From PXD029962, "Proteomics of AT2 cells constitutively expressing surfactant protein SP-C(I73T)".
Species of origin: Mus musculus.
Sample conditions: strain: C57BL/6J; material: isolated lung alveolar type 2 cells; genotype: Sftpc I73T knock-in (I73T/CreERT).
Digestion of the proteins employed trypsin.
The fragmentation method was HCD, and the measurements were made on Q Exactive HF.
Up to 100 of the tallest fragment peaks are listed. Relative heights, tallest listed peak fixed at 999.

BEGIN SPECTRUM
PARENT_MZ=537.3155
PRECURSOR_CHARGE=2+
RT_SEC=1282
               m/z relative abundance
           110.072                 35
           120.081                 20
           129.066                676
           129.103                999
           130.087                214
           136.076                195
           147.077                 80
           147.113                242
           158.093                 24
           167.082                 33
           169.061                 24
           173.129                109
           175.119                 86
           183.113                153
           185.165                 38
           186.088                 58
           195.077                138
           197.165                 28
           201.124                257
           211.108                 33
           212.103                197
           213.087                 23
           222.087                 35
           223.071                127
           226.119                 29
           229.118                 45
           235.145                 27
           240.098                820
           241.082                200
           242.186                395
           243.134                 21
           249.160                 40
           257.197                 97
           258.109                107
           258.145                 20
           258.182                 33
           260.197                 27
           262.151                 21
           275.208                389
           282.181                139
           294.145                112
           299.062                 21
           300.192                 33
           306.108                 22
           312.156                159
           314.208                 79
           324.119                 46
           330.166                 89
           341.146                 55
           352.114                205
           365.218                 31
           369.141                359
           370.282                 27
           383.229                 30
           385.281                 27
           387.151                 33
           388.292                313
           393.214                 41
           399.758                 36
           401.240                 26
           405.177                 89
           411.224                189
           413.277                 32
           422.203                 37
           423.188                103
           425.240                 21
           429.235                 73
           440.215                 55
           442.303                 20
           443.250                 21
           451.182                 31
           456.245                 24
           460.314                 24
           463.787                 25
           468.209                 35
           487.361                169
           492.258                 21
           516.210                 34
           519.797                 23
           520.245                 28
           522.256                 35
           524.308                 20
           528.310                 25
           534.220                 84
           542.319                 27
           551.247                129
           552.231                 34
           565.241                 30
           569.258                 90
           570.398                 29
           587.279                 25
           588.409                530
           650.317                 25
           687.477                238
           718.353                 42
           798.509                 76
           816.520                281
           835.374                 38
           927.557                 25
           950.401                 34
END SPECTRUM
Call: EQEVTVLKK (prob. 99%)
Mods: none
Elemental formula: C47H84N12O16
Theoretical neutral mass: 1072.6128 Da
Precursor mass error: +3.4 ppm
Explained intensity: 55%
Bond coverage: 7 of 8
Taxon: Mus musculus
Neutral mass: 1072.616 Da
Order taken from the database: E1-Q2
Annotated peaks: 129.103 y1-18, 130.087 y1-17, 147.113 y1, 240.098 b2-18, 241.082 b2-17, 257.197 y2-18, 258.109 b2, 258.182 y2-17, 275.208 y2, 282.181 internal VTV-18, 300.192 internal VTV, 312.156 internal EVT-18, 314.208 internal TVL, 330.166 internal EVT, 369.141 b3-18, 370.282 y3-18, 387.151 b3, 388.292 y3, 399.758 y7-18(2+), 413.277 internal VTVL, 429.235 internal EVTV, 442.303 internal TVLK, 463.787 y8-18(2+), 468.209 b4-18, 487.361 y4, 528.310 p-18(2+), 569.258 b5-18, 570.398 y5-18, 588.409 y5, 687.477 y6, 798.509 y7-18, 816.520 y7, 927.557 y8-17